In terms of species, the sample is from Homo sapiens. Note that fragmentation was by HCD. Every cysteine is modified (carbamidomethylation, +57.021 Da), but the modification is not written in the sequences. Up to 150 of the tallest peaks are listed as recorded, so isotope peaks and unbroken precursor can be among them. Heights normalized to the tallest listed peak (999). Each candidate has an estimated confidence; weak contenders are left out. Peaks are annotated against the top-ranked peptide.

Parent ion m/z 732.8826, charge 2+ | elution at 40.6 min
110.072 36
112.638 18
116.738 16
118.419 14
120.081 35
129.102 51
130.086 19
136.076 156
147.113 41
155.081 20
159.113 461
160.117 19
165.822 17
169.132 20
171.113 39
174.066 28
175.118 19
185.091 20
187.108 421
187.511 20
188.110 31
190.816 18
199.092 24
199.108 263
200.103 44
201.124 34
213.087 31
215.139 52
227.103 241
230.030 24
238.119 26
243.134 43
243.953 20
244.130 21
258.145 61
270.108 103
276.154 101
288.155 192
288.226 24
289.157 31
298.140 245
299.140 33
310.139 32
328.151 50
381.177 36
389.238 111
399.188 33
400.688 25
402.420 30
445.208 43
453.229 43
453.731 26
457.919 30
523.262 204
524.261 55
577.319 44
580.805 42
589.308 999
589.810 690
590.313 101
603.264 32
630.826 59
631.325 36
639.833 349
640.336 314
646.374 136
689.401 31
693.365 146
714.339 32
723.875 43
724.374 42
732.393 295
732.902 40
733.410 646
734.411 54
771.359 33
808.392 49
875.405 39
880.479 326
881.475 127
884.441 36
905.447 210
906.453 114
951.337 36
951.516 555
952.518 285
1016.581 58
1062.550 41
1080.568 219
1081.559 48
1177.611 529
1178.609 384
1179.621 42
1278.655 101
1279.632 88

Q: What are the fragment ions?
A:
mz,ion
589.308,y11++
589.810,y11++ isotope
951.516,y9
1177.611,y11
159.113,a2
187.108,b2
1178.609,y11 isotope
639.833,y12++
880.479,y8
640.336,y12++ isotope
952.518,y9 isotope
199.108,int TP
298.140,int PEA
227.103,int PE
1080.568,y10
288.155,b3
646.374,y6
881.475,y8 isotope
389.238,y3
590.313,y11++ 2nd isotope
1278.655,y12
276.154,y2
258.145,y2-H2O
630.826,y12-H2O++
215.139,int IE-CO
129.102,y1-H2O
328.151,int TPE
243.134,int IE
723.875,precursor-H2O++
445.208,int PEAF
724.374,precursor-H2O++ isotope
1179.621,y11 2nd isotope
1062.550,y10-H2O
147.113,y1
171.113,int TP-CO
631.325,y12-H2O++ isotope
120.081,Imm-F
201.124,int VT
399.188,int TPEA
299.140,int PEA isotope
714.339,b7-H2O
310.139,int TPE-H2O
188.110,b2 isotope
289.157,b3 isotope
160.117,a2 isotope
130.086,y1-NH3

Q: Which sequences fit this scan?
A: SVTPEAFSGTVIEK
P(correct): 99%
Could also be: none in contention

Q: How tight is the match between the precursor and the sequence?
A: Error in ppm: -0.1 (calculated m/z 732.8827).

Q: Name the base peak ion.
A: For m/z 589.308, the assignment is y11++: the last 11 residues (PEAFSGTVIEK), charge 2+.

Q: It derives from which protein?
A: Unconventional prefoldin RPB5 interactor 1 (URI1, O94763), residues 471 to 484.